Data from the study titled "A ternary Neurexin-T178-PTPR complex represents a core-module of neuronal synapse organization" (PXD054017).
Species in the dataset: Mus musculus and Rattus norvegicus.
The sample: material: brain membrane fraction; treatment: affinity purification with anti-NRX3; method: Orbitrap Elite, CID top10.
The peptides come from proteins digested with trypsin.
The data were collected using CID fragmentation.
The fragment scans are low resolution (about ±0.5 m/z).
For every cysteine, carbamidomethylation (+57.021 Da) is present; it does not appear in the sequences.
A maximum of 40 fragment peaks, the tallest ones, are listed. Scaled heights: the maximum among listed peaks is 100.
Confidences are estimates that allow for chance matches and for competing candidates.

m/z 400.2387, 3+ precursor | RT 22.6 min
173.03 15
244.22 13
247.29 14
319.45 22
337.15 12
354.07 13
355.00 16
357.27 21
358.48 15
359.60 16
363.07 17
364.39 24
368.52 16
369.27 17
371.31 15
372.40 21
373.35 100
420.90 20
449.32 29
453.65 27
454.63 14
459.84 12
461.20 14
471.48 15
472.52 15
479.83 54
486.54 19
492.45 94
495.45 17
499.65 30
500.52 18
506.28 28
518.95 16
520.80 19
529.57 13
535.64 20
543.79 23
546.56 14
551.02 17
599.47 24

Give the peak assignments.
y3+ or b3+ 373.35, y9++ 535.64, y4+ or b4+ 486.54, y8++ 471.48

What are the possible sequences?
EKDIVKLPEK 95%

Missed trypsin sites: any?
The peptide has 2, after K2 and K6.

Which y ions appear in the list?
y8 and y9.

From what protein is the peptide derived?
Inactive ubiquitin thioesterase OTULINL (Otulinl, Q3TVP5, Mus musculus), residues 158 to 167; the same sequence is also encoded elsewhere (other genes: 2).